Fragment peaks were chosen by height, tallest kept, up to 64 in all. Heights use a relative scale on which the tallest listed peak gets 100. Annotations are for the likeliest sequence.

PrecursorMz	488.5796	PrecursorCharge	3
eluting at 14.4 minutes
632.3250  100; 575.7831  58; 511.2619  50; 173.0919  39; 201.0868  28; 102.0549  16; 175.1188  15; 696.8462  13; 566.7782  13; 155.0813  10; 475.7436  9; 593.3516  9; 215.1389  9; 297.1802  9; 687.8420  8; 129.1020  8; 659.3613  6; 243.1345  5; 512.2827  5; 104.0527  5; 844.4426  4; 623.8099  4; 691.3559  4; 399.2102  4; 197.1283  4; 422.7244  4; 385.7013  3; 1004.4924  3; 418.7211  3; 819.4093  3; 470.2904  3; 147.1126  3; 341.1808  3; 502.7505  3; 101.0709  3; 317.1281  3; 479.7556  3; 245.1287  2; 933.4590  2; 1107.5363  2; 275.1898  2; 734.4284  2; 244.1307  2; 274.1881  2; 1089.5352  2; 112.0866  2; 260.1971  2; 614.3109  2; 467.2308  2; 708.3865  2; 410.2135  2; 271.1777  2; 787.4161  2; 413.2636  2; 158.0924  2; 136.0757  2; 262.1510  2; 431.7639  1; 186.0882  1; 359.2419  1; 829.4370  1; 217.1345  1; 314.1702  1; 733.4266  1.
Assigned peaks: 175.1188: y1 | 593.3516: y4 | 297.1802: y4^2 | 418.7211: y6^2 | 475.7436: y7^2 | 511.2619: y8^2 | 575.7831: y9^2 | 632.3250: y10^2 | 696.8462: y11^2 | 201.0868: b2 | 314.1702: b3 | 158.0924: y1-NH3 | 413.2636: y3-NH3 | 691.3559: y5-NH3 | 819.4093: y6-NH3 | 933.4590: y7-NH3 | 467.2308: y7-NH3^2 | 1004.4924: y8-NH3 | 502.7505: y8-NH3^2 | 566.7782: y9-H2O^2 | 623.8099: y10-NH3^2 | 687.8420: y11-H2O^2 | 173.0919: a2 | 186.0882: internal AN | 215.1389: internal EL-CO | 243.1345: internal EL | 101.0709: imm Q | 102.0549: imm E | 112.0866: imm R-NH3 | 136.0757: imm Y
Putative peptide: AELEANQDYVRR
Reliability: high, 99%
PTMs: none | Formula: C61H98N20O22 | Monoisotopic mass: 1462.7165 Da | Precursor mass error: +0.4 ppm | Share of listed intensity explained: 80% | Species: Akkermansia muciniphila | Observed mass: 1462.717 Da | Order not shown by the fragments: Q7-D8, Y9-R11

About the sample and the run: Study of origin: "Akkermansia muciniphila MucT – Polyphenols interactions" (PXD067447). Material from Akkermansia muciniphila ATCC BAA-835 was analysed. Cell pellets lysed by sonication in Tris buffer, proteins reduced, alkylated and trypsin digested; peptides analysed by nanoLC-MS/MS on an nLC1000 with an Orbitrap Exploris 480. Sample conditions: strain: MucT (ATCC BAA-835); material: cells; medium: basal medium; treatment: vehicle control; time: 21 h. The protease used was trypsin. Spectra were acquired by HCD fragmentation; the instrument was Orbitrap Exploris 480.